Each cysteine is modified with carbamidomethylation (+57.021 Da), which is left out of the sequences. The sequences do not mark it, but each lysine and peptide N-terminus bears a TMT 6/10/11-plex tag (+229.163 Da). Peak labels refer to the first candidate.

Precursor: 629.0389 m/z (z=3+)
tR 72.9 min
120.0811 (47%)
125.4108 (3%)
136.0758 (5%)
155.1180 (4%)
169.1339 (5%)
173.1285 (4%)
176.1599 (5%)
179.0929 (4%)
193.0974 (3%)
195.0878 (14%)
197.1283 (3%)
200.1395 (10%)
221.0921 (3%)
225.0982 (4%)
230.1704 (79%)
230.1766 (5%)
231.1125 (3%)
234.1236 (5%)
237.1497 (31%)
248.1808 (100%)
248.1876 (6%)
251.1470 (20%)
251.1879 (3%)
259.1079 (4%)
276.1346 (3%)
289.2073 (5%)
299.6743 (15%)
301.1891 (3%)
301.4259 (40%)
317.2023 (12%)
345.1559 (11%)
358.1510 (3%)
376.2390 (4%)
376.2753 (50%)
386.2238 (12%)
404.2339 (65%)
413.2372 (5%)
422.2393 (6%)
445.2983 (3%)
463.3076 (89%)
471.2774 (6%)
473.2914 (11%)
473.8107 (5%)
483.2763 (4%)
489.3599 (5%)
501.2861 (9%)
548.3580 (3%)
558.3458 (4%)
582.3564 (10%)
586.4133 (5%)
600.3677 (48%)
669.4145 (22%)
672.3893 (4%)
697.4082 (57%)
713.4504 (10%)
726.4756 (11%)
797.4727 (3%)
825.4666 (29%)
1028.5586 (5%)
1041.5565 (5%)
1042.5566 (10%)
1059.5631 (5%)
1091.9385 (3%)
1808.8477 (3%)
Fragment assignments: y1 +K at 376.2753; y2 +S at 463.3076; y3 +H at 600.3677; y4 +L at 713.4504; b1 +S at 317.2023; b2 +S at 404.2339; b3 +P at 501.2861; b5 +PV at 697.4082; b6 +Q at 825.4666; b8 +FS at 1059.5631; y2-18 at 445.2983; y3-18 at 582.3564; b2-18 at 386.2238; b3-18 at 483.2763; b8-18 at 1041.5565; a1 at 289.2073; a2 at 376.2390; a3 at 473.2914; a5 at 669.4145; a6 at 797.4727; internal-PV-28 at 169.1339; internal-PV at 197.1283; internal-HS at 225.0982; internal-QF at 276.1346; internal-PPVQ at 422.2393; immonium F at 120.0811; cleaved tag at 230.1704
Peptide candidates:
1. SSPPVQFSLLHSK: secure, 99%
Calculated monoisotopic mass: 1884.0875 Da | Precursor mass error: +3.9 ppm | Intensity explained: 62% | Cleavages seen: 10 of 12 | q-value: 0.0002 | From protein: AP-2 complex subunit alpha-1 (Ap2a1, P17426) | Location: 517-529 | Protein's organism: Mus musculus | Residues whose order the peaks leave open: P4-V5, F7-S8

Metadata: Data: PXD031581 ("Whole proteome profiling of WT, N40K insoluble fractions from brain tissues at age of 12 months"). Biological source: Mus musculus. The sample: run type: fraction series; material: hippocampus; time: 12 months of age; extract: RIPA-insoluble fraction (8 M urea, 2% SDS); tmt mix: wild type and N40K transgenic; fraction: 25. Enzymatic digestion was performed using trypsin. Acquisition: HCD on Q Exactive HF.